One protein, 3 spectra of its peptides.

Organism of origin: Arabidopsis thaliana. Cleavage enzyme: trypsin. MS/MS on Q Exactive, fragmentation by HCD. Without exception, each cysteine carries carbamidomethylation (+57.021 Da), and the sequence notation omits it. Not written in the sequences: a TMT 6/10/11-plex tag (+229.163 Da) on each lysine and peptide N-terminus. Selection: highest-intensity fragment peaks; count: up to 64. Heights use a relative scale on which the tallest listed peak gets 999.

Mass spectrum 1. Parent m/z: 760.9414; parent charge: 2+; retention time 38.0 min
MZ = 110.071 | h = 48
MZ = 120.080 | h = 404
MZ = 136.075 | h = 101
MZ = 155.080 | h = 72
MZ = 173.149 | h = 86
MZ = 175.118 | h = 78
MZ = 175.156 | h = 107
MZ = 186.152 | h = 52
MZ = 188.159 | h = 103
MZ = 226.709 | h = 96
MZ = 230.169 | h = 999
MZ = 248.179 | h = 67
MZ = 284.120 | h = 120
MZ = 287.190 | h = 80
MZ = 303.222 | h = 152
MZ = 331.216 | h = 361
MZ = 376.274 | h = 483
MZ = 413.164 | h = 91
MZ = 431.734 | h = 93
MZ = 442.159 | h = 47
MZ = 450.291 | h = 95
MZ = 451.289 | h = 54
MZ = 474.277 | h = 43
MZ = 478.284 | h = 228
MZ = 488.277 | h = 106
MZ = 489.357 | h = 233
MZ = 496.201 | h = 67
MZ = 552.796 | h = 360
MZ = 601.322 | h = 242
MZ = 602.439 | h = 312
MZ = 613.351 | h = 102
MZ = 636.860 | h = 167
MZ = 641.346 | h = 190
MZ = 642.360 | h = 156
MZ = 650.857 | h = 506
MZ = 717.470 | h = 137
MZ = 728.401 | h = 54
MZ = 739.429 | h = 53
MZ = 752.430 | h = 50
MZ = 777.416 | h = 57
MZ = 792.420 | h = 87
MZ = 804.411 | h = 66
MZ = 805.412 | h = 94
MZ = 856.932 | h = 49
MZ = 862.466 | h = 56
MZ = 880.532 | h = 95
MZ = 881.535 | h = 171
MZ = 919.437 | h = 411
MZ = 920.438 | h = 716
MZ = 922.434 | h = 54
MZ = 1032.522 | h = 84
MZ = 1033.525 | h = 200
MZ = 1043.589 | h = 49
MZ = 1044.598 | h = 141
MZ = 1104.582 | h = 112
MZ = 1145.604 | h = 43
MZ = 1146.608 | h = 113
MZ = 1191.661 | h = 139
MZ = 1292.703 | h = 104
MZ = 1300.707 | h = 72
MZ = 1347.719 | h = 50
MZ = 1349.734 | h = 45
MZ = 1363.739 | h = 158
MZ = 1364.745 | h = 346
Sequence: TFYYDILK, 99%
What each peak is:
MZ = 110.071 | h = 48 | assignment = none
MZ = 120.080 | h = 404 | assignment = immonium F
MZ = 136.075 | h = 101 | assignment = immonium Y
MZ = 155.080 | h = 72 | assignment = none
MZ = 173.149 | h = 86 | assignment = none
MZ = 175.118 | h = 78 | assignment = none
MZ = 175.156 | h = 107 | assignment = none
MZ = 186.152 | h = 52 | assignment = none
MZ = 188.159 | h = 103 | assignment = none
MZ = 226.709 | h = 96 | assignment = none
MZ = 230.169 | h = 999 | assignment = tag ion
MZ = 248.179 | h = 67 | assignment = none
MZ = 284.120 | h = 120 | assignment = none
MZ = 287.190 | h = 80 | assignment = none
MZ = 303.222 | h = 152 | assignment = a1
MZ = 331.216 | h = 361 | assignment = b1
MZ = 376.274 | h = 483 | assignment = y1
MZ = 413.164 | h = 91 | assignment = none
MZ = 431.734 | h = 93 | assignment = none
MZ = 442.159 | h = 47 | assignment = int YYD
MZ = 450.291 | h = 95 | assignment = a2
MZ = 451.289 | h = 54 | assignment = a2 isotope
MZ = 474.277 | h = 43 | assignment = none
MZ = 478.284 | h = 228 | assignment = b2
MZ = 488.277 | h = 106 | assignment = none
MZ = 489.357 | h = 233 | assignment = y2
MZ = 496.201 | h = 67 | assignment = none
MZ = 552.796 | h = 360 | assignment = none
MZ = 601.322 | h = 242 | assignment = none
MZ = 602.439 | h = 312 | assignment = y3
MZ = 613.351 | h = 102 | assignment = a3
MZ = 636.860 | h = 167 | assignment = none
MZ = 641.346 | h = 190 | assignment = b3
MZ = 642.360 | h = 156 | assignment = b3 isotope
MZ = 650.857 | h = 506 | assignment = none
MZ = 717.470 | h = 137 | assignment = y4
MZ = 728.401 | h = 54 | assignment = none
MZ = 739.429 | h = 53 | assignment = none
MZ = 752.430 | h = 50 | assignment = parent-NH3++
MZ = 777.416 | h = 57 | assignment = none
MZ = 792.420 | h = 87 | assignment = none
MZ = 804.411 | h = 66 | assignment = b4
MZ = 805.412 | h = 94 | assignment = none
MZ = 856.932 | h = 49 | assignment = none
MZ = 862.466 | h = 56 | assignment = none
MZ = 880.532 | h = 95 | assignment = y5
MZ = 881.535 | h = 171 | assignment = none
MZ = 919.437 | h = 411 | assignment = b5
MZ = 920.438 | h = 716 | assignment = none
MZ = 922.434 | h = 54 | assignment = none
MZ = 1032.522 | h = 84 | assignment = b6
MZ = 1033.525 | h = 200 | assignment = none
MZ = 1043.589 | h = 49 | assignment = y6
MZ = 1044.598 | h = 141 | assignment = none
MZ = 1104.582 | h = 112 | assignment = none
MZ = 1145.604 | h = 43 | assignment = b7
MZ = 1146.608 | h = 113 | assignment = none
MZ = 1191.661 | h = 139 | assignment = none
MZ = 1292.703 | h = 104 | assignment = none
MZ = 1300.707 | h = 72 | assignment = none
MZ = 1347.719 | h = 50 | assignment = none
MZ = 1349.734 | h = 45 | assignment = none
MZ = 1363.739 | h = 158 | assignment = none
MZ = 1364.745 | h = 346 | assignment = none

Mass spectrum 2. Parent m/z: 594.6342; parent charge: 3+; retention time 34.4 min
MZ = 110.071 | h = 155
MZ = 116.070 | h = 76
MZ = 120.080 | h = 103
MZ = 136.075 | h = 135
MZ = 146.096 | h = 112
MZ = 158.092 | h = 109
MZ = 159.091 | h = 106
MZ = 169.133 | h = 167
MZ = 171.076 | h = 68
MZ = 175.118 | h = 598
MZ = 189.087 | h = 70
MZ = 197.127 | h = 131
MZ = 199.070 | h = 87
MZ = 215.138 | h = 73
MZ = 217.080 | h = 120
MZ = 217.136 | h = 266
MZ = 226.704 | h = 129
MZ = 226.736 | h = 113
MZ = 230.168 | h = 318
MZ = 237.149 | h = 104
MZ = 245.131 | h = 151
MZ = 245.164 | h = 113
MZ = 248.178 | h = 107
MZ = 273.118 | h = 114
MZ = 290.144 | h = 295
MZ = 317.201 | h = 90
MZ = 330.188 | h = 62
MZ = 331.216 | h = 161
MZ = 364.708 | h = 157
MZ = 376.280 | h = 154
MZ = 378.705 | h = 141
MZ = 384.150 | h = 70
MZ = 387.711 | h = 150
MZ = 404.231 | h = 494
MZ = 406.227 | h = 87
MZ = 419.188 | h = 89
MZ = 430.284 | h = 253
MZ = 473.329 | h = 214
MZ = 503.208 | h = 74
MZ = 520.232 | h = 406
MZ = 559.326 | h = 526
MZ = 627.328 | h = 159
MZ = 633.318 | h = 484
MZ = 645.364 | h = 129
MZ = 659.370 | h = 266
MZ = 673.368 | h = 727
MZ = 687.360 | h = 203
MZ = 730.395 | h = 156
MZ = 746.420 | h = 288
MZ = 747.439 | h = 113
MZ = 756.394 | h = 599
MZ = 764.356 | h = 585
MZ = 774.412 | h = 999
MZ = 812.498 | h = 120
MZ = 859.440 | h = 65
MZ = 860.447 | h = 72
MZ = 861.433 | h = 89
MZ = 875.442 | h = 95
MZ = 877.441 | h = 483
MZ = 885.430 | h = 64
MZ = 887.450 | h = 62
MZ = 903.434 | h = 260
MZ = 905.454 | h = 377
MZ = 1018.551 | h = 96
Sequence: TVENTMLMLTEDR, 99%
What each peak is:
MZ = 110.071 | h = 155 | assignment = none
MZ = 116.070 | h = 76 | assignment = none
MZ = 120.080 | h = 103 | assignment = none
MZ = 136.075 | h = 135 | assignment = none
MZ = 146.096 | h = 112 | assignment = none
MZ = 158.092 | h = 109 | assignment = y1-NH3
MZ = 159.091 | h = 106 | assignment = none
MZ = 169.133 | h = 167 | assignment = none
MZ = 171.076 | h = 68 | assignment = none
MZ = 175.118 | h = 598 | assignment = y1
MZ = 189.087 | h = 70 | assignment = none
MZ = 197.127 | h = 131 | assignment = int LT-H2O
MZ = 199.070 | h = 87 | assignment = none
MZ = 215.138 | h = 73 | assignment = int LT
MZ = 217.080 | h = 120 | assignment = none
MZ = 217.136 | h = 266 | assignment = int ML-CO
MZ = 226.704 | h = 129 | assignment = none
MZ = 226.736 | h = 113 | assignment = none
MZ = 230.168 | h = 318 | assignment = tag ion
MZ = 237.149 | h = 104 | assignment = none
MZ = 245.131 | h = 151 | assignment = int ML
MZ = 245.164 | h = 113 | assignment = none
MZ = 248.178 | h = 107 | assignment = none
MZ = 273.118 | h = 114 | assignment = y2-NH3
MZ = 290.144 | h = 295 | assignment = y2
MZ = 317.201 | h = 90 | assignment = none
MZ = 330.188 | h = 62 | assignment = none
MZ = 331.216 | h = 161 | assignment = b1
MZ = 364.708 | h = 157 | assignment = none
MZ = 376.280 | h = 154 | assignment = none
MZ = 378.705 | h = 141 | assignment = none
MZ = 384.150 | h = 70 | assignment = none
MZ = 387.711 | h = 150 | assignment = none
MZ = 404.231 | h = 494 | assignment = none
MZ = 406.227 | h = 87 | assignment = none
MZ = 419.188 | h = 89 | assignment = y3
MZ = 430.284 | h = 253 | assignment = b2
MZ = 473.329 | h = 214 | assignment = none
MZ = 503.208 | h = 74 | assignment = y4-NH3
MZ = 520.232 | h = 406 | assignment = y4
MZ = 559.326 | h = 526 | assignment = b3
MZ = 627.328 | h = 159 | assignment = none
MZ = 633.318 | h = 484 | assignment = y5
MZ = 645.364 | h = 129 | assignment = a4
MZ = 659.370 | h = 266 | assignment = none
MZ = 673.368 | h = 727 | assignment = b4
MZ = 687.360 | h = 203 | assignment = none
MZ = 730.395 | h = 156 | assignment = none
MZ = 746.420 | h = 288 | assignment = a5
MZ = 747.439 | h = 113 | assignment = none
MZ = 756.394 | h = 599 | assignment = none
MZ = 764.356 | h = 585 | assignment = y6
MZ = 774.412 | h = 999 | assignment = b5
MZ = 812.498 | h = 120 | assignment = none
MZ = 859.440 | h = 65 | assignment = none
MZ = 860.447 | h = 72 | assignment = none
MZ = 861.433 | h = 89 | assignment = none
MZ = 875.442 | h = 95 | assignment = none
MZ = 877.441 | h = 483 | assignment = y7
MZ = 885.430 | h = 64 | assignment = none
MZ = 887.450 | h = 62 | assignment = b6-H2O
MZ = 903.434 | h = 260 | assignment = none
MZ = 905.454 | h = 377 | assignment = b6
MZ = 1018.551 | h = 96 | assignment = none

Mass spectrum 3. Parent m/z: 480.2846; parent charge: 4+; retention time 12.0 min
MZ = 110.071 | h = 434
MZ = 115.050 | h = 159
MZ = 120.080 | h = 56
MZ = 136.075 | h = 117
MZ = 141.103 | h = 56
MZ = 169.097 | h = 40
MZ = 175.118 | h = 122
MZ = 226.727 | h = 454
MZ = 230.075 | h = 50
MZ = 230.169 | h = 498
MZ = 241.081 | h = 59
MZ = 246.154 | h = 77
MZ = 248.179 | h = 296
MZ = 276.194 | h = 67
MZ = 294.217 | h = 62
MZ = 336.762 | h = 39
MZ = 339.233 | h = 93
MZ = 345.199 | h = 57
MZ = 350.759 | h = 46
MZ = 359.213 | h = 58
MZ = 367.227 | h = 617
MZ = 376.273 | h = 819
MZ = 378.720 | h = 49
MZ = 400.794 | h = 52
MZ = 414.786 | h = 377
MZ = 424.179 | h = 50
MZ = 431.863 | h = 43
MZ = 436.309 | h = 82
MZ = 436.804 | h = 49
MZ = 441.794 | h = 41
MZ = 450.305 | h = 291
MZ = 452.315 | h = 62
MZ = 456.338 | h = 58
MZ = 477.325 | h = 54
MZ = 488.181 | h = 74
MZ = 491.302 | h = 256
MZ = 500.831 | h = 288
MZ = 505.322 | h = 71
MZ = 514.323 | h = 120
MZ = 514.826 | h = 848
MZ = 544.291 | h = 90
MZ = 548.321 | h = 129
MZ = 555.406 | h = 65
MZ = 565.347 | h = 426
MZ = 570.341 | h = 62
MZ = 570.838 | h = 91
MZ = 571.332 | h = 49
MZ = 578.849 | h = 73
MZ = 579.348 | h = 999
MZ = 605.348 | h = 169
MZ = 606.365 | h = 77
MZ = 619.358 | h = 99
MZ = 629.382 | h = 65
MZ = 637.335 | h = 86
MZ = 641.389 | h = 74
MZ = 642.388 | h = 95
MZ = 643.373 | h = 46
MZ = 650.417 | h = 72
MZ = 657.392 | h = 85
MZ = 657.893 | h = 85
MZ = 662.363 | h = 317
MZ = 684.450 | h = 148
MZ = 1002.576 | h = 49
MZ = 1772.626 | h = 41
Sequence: KLQAEEVGGGDK, 99%
What each peak is:
MZ = 110.071 | h = 434 | assignment = none
MZ = 115.050 | h = 159 | assignment = int GG
MZ = 120.080 | h = 56 | assignment = none
MZ = 136.075 | h = 117 | assignment = none
MZ = 141.103 | h = 56 | assignment = none
MZ = 169.097 | h = 40 | assignment = none
MZ = 175.118 | h = 122 | assignment = none
MZ = 226.727 | h = 454 | assignment = none
MZ = 230.075 | h = 50 | assignment = int GGD
MZ = 230.169 | h = 498 | assignment = tag ion
MZ = 241.081 | h = 59 | assignment = none
MZ = 246.154 | h = 77 | assignment = y2++
MZ = 248.179 | h = 296 | assignment = none
MZ = 276.194 | h = 67 | assignment = none
MZ = 294.217 | h = 62 | assignment = b1++
MZ = 336.762 | h = 39 | assignment = none
MZ = 339.233 | h = 93 | assignment = none
MZ = 345.199 | h = 57 | assignment = none
MZ = 350.759 | h = 46 | assignment = b2++
MZ = 359.213 | h = 58 | assignment = none
MZ = 367.227 | h = 617 | assignment = none
MZ = 376.273 | h = 819 | assignment = y1
MZ = 378.720 | h = 49 | assignment = none
MZ = 400.794 | h = 52 | assignment = none
MZ = 414.786 | h = 377 | assignment = b3++
MZ = 424.179 | h = 50 | assignment = none
MZ = 431.863 | h = 43 | assignment = none
MZ = 436.309 | h = 82 | assignment = none
MZ = 436.804 | h = 49 | assignment = none
MZ = 441.794 | h = 41 | assignment = b4-NH3++
MZ = 450.305 | h = 291 | assignment = b4++
MZ = 452.315 | h = 62 | assignment = none
MZ = 456.338 | h = 58 | assignment = none
MZ = 477.325 | h = 54 | assignment = none
MZ = 488.181 | h = 74 | assignment = none
MZ = 491.302 | h = 256 | assignment = y2
MZ = 500.831 | h = 288 | assignment = none
MZ = 505.322 | h = 71 | assignment = none
MZ = 514.323 | h = 120 | assignment = none
MZ = 514.826 | h = 848 | assignment = b5++
MZ = 544.291 | h = 90 | assignment = none
MZ = 548.321 | h = 129 | assignment = y3
MZ = 555.406 | h = 65 | assignment = none
MZ = 565.347 | h = 426 | assignment = none
MZ = 570.341 | h = 62 | assignment = b6-H2O++
MZ = 570.838 | h = 91 | assignment = b6-NH3++
MZ = 571.332 | h = 49 | assignment = b6-NH3++ isotope
MZ = 578.849 | h = 73 | assignment = none
MZ = 579.348 | h = 999 | assignment = b6++
MZ = 605.348 | h = 169 | assignment = y4
MZ = 606.365 | h = 77 | assignment = none
MZ = 619.358 | h = 99 | assignment = none
MZ = 629.382 | h = 65 | assignment = none
MZ = 637.335 | h = 86 | assignment = none
MZ = 641.389 | h = 74 | assignment = none
MZ = 642.388 | h = 95 | assignment = none
MZ = 643.373 | h = 46 | assignment = none
MZ = 650.417 | h = 72 | assignment = none
MZ = 657.392 | h = 85 | assignment = b8++
MZ = 657.893 | h = 85 | assignment = b8++ isotope
MZ = 662.363 | h = 317 | assignment = y5
MZ = 684.450 | h = 148 | assignment = none
MZ = 1002.576 | h = 49 | assignment = none
MZ = 1772.626 | h = 41 | assignment = none

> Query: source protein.
Magnesium protoporphyrin IX methyltransferase, chloroplastic (CHLM, Q9SW18).

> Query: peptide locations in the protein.
KLQAEEVGGGDK (79-90), TVENTMLMLTEDR (129-141), TFYYDILK (250-257).

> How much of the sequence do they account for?
33 of 312 amino acid residues (11%).